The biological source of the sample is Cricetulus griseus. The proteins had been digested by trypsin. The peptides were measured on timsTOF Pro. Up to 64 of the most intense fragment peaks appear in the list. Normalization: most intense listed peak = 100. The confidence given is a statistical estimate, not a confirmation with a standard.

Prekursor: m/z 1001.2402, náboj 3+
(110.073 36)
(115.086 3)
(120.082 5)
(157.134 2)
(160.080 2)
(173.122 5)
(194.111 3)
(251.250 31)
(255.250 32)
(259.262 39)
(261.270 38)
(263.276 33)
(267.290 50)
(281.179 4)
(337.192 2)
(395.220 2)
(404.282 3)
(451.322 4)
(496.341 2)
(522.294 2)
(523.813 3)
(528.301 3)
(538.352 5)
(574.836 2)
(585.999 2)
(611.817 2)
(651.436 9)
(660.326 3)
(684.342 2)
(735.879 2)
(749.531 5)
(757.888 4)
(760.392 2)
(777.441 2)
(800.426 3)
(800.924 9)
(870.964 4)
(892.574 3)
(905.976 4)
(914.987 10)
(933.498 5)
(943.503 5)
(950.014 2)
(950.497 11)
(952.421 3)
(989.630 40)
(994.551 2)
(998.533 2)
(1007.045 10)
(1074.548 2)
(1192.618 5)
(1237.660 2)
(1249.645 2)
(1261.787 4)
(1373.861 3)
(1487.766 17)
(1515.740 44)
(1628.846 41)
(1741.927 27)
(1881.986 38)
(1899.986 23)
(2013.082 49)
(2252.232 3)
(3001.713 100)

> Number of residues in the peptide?
Residues: 24.

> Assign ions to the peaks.
110.073 is imm. H, 404.282 is b1+, 451.322 is y1+, 538.352 is y2+, 651.436 is y3+, 892.574 is y6+, 905.976 is b15-H2O++, 914.987 is b15++, 950.497 is b7+, 989.630 is y7+, 1007.045 is b17++, 1192.618 is b9+, 1373.861 is y11+, 1487.766 is a12+, 1515.740 is b12+, 1628.846 is b13+, 1741.927 is b14+, 1881.986 is b16-H2O+, 1899.986 is b16+, 2013.082 is b17+, 2252.232 is b20+, 3001.713 is prec+

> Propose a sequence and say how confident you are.
(tmtpro)-VSLGDSSLEADHIISAIPAAVLSK(tmtpro) (prob. 0.99)

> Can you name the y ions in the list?
y1, y2, y3, y6, y7 and y11.